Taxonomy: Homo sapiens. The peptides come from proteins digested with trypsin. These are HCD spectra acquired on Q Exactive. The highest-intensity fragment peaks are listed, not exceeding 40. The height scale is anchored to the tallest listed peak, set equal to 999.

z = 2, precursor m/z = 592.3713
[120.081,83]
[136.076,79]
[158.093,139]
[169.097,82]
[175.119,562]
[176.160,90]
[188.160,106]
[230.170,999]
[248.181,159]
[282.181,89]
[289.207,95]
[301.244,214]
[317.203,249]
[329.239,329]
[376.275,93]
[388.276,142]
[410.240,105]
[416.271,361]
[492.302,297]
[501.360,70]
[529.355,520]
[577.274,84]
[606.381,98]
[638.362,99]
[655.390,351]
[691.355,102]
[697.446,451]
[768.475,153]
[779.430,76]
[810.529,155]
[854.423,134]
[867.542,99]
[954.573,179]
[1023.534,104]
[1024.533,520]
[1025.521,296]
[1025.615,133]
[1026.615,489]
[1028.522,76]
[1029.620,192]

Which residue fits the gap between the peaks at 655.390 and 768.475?
The distance between the peaks is 113.085, which fits the residue mass of leucine or isoleucine (L/I), 113.084.

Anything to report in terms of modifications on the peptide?
Yes. Modification list: a TMT 6/10/11-plex tag on the N-terminus.

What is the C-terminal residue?
Arginine, R.

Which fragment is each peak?
230.170	whole tag
175.119	y1
529.355	b3
697.446	b5
416.271	b2
655.390	y6
317.203	b1
810.529	b6
768.475	y7
388.276	a2
158.093	y1-NH3
410.240	internal PALQ
867.542	y8
638.362	y6-NH3
289.207	a1
282.181	internal LPA
501.360	a3

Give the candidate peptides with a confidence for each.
{"(tmt)-SVLPALQAR": "99%"}

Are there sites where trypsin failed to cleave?
There are none.